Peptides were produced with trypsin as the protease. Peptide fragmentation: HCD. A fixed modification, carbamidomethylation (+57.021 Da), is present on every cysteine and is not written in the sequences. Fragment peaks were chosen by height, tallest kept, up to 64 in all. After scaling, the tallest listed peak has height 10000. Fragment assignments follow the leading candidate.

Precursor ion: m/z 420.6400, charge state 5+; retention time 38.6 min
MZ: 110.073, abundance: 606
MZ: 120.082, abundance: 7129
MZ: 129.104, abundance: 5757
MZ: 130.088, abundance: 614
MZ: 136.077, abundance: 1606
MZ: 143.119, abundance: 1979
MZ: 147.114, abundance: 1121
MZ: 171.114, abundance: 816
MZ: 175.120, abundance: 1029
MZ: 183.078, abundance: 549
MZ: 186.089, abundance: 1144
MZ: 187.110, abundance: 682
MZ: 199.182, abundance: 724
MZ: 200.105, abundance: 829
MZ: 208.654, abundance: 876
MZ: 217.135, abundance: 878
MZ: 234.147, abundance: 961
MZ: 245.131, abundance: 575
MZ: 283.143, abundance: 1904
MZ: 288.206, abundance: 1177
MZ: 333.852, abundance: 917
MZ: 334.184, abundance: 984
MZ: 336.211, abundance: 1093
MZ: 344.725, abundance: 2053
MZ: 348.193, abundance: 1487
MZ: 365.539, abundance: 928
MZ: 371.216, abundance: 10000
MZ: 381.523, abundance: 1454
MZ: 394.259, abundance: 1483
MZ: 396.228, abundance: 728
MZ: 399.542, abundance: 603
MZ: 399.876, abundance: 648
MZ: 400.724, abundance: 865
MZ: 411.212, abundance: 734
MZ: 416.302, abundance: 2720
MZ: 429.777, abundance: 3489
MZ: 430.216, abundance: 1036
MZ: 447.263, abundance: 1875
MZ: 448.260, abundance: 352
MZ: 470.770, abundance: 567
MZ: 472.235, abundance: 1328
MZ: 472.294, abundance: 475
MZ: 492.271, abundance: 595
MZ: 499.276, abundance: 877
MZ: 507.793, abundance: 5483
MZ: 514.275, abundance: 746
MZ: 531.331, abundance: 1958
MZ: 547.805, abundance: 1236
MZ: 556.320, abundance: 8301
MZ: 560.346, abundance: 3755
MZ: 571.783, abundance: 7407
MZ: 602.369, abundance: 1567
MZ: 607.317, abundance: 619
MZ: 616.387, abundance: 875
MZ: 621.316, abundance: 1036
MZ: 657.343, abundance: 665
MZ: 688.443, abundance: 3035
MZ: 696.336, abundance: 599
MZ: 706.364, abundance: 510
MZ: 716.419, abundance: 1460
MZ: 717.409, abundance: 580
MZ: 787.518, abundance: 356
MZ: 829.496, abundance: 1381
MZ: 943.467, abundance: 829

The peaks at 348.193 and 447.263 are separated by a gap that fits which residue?
Between the peaks lies a gap of 99.070, matching valine (V), for which the residue mass is 99.068.

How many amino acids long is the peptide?
Length: 18 residues.

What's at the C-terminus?
The residue is lysine (K).

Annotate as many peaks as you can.
147.11: y1, 234.15: y2, 348.19: y3, 447.26: y4, 560.35: y5, 688.44: y6, 344.73: y6^2, 787.52: y7, 394.26: y7^2, 429.78: y8^2, 200.11: b2, 514.28: b8^2, 571.78: b9^2, 381.52: b9^3, 621.32: b10^2, 706.36: b12^2, 129.10: y1-H2O, 130.09: y1-NH3, 336.21: y6-NH3^2, 183.08: b2-NH3, 110.07: immonium H, 136.08: immonium Y

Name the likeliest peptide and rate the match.
AQHRKWGYDVAVKIVNSK, very strong

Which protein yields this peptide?
Receptor-interacting serine/threonine-protein kinase 3 (RIPK3, Q9Y572), residues 38 to 55.

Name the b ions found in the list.
b2, b8, b9, b10 and b12.

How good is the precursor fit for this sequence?
The theoretical value, m/z 420.6360, yields a relative error of +9.5 ppm.

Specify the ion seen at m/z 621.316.
m/z 621.316 is due to b10^2, that is, the first 10 residues (AQHRKWGYDV), charge 2+.